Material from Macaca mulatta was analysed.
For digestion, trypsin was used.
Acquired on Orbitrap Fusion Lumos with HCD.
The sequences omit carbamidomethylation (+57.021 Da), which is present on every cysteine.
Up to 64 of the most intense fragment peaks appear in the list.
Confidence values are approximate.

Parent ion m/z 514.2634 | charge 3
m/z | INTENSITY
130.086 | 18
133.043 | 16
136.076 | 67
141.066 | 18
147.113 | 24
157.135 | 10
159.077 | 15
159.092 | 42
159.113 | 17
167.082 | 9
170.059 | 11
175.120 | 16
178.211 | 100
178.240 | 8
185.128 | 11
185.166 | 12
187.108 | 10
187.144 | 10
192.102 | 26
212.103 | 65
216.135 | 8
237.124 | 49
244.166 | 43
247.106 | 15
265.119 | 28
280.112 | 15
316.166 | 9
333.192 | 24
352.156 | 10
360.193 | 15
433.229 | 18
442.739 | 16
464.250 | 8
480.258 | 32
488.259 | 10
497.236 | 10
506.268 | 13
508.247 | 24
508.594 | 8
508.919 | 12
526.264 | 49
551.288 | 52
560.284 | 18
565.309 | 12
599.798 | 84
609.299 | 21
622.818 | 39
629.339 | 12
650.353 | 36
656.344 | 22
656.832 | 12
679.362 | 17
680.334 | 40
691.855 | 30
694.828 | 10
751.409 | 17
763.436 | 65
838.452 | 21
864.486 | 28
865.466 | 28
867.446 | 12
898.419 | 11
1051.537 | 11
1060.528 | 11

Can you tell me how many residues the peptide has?
It has 15 residues.

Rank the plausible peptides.
GTALFGEGKAEFTGR
Confidence: 0.99
Could also be: none in contention

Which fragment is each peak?
y(11)(2+) = 599.798, b(3)-H2O = 212.103, y(10)(2+) = 526.264, y(6) = 680.334, y(4) = 480.258, y(13)(2+) = 691.855, y(8) = 865.466, y(3) = 333.192, y(12)(2+) = 656.344, y(5) = 609.299, b(2)-H2O = 141.066, y(8)(2+) = 433.229, y(1) = 175.120, b(2) = 159.077, y(10) = 1051.537, y(3)-NH3 = 316.166, parent-NH3(3+) = 508.594